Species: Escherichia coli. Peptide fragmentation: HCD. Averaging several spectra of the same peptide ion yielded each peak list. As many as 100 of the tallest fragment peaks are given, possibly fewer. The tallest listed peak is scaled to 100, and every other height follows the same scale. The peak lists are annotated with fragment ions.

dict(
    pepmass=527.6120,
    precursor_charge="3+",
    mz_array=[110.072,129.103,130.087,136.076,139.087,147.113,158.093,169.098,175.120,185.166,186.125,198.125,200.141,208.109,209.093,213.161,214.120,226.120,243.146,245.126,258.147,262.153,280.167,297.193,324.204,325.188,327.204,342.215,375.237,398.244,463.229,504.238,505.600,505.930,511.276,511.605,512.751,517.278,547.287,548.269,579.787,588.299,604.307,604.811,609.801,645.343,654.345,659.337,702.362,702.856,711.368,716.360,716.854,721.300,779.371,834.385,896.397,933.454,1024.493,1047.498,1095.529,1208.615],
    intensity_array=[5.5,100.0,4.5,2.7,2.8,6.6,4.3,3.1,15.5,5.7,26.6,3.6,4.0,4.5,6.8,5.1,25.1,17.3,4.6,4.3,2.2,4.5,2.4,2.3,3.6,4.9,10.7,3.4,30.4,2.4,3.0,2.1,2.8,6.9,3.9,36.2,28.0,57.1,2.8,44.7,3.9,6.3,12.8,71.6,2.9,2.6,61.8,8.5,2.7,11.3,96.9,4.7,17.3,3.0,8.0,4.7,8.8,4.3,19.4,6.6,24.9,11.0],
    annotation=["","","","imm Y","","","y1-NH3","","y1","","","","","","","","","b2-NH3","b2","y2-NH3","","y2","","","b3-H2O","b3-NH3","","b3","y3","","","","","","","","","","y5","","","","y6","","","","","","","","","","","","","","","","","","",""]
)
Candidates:
#1 KNVLAKC(+57.02)YGGDISR | 90%
Elemental formula: C67H113N21O21S
Theoretical neutral mass: 1579.8141 Da
Matched intensity: 12%
Cleavages seen: 7 of 13
Species: Escherichia coli